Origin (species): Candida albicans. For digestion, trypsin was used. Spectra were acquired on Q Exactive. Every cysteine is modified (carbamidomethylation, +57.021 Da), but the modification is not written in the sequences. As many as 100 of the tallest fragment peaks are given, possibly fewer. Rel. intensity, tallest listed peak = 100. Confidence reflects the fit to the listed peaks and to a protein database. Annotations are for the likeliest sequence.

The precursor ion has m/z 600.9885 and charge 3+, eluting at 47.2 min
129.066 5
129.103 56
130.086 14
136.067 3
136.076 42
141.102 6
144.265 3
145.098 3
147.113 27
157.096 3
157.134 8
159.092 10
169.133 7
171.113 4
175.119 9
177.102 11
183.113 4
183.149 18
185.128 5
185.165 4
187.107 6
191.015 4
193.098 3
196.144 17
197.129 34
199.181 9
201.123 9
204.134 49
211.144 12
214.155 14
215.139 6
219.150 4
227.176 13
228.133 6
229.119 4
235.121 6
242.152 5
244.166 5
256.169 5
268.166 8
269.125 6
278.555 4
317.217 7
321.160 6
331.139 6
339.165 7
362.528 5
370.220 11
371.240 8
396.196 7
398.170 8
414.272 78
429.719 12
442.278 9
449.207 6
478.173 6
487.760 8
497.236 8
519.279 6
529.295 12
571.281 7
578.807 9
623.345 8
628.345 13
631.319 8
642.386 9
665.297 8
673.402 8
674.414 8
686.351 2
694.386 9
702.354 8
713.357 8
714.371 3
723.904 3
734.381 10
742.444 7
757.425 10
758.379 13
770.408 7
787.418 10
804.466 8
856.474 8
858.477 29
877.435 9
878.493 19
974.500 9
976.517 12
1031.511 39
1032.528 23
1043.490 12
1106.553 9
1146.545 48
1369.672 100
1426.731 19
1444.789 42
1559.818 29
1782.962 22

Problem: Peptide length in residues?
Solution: 16 residues in total.

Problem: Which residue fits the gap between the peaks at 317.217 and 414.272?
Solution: The distance between the peaks is 97.055, which fits the residue mass of proline (P), 97.053.

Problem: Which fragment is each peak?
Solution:
ion	m/z
y1 +K	147.113
y2 +G	204.134
y3 +I	317.217
y4 +P	414.272
y5 +D	529.295
y6 +L	642.386
y12^2	694.386
y13 +G	1444.789
y14 +D	1559.818
b2 +QI	242.152
y1-H2O	129.103
y1-NH3	130.086
y2-NH3	187.107
y13-NH3^2	714.371
b3-H2O	339.165
b9-NH3	1043.490
b10-H2O^2	571.281
b12-H2O	1369.672
a2	214.155
internal PIG	268.166
imm Y	136.076

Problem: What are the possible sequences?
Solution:
1. QIDGPYRETVLDPIGK: near certain, 99%

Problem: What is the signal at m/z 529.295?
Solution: mz=529.295; ion=y5; description=the last 5 residues (DPIGK), charge 1+

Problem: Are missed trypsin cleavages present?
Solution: Total missed: 1 (after R7).

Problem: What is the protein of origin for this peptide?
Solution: Regulator of cytoskeleton and endocytosis RVS161 (RVS161, Q5AFE4), residues 107 to 122.

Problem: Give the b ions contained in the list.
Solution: b2.